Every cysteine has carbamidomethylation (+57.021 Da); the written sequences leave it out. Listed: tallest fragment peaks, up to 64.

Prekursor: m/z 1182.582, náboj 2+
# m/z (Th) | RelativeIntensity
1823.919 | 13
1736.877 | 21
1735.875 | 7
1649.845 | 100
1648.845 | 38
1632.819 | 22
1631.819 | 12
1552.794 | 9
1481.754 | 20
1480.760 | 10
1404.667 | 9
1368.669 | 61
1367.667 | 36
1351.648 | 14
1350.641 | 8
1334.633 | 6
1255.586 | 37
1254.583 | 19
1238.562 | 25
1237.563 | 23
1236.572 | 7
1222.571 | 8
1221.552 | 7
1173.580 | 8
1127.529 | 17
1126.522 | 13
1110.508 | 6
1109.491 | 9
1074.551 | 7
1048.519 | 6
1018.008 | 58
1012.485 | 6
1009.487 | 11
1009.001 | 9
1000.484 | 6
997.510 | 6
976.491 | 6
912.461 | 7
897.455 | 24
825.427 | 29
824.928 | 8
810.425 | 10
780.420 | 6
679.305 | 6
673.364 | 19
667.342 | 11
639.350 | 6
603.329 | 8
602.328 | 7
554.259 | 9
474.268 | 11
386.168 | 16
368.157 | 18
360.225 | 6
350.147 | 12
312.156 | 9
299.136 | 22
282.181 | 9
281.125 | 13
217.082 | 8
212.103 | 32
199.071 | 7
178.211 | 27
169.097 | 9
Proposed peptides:
1) ESLPNSSPAIIQN[+0.9840]DSHAQNNVK (prob. 0.95)
Modified residues: deamidation on N13; Calculated mass: 2363.1353 Da; Share of listed intensity explained: 72%; Bond coverage: 17 of 21; Precursor neutral mass: 2363.149 Da; Residues whose order the peaks leave open: E1-S2, P4-N5, N20-K22
Matched peaks:
169.097	int PA
199.071	b2-18
212.103	int PN
217.082	b2
281.125	int PNS-18
282.181	int PAI
299.136	int PNS
312.156	b3-18
360.225	y3
386.168	int PNSS
474.268	y4
554.259	int PNSSPA
602.328	y5
673.364	y6
810.425	y7
825.427	y15(2+)
897.455	y8
912.461	y17(2+)
1009.001	y19-18(2+)
1009.487	y19-17(2+)
1012.485	y9
1018.008	y19(2+)
1074.551	y20(2+)
1109.491	y10-18
1110.508	y10-17
1127.529	y10
1173.580	prec-18(2+)
1237.563	y11-18
1238.562	y11-17
1255.586	y11
1350.641	y12-18
1351.648	y12-17
1368.669	y12
1481.754	y13
1552.794	y14
1631.819	y15-18
1632.819	y15-17
1649.845	y15
1736.877	y16
1823.919	y17

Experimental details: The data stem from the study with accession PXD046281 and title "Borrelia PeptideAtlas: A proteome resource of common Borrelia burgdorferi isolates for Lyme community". Material from Borreliella burgdorferi was analysed. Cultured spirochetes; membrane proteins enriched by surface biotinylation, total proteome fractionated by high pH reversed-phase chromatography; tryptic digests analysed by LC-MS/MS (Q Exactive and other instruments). Sample details: run type: fraction series; strain: B31-5A4; extract: total proteome, high pH reversed-phase fractionation; fraction: fraction 12.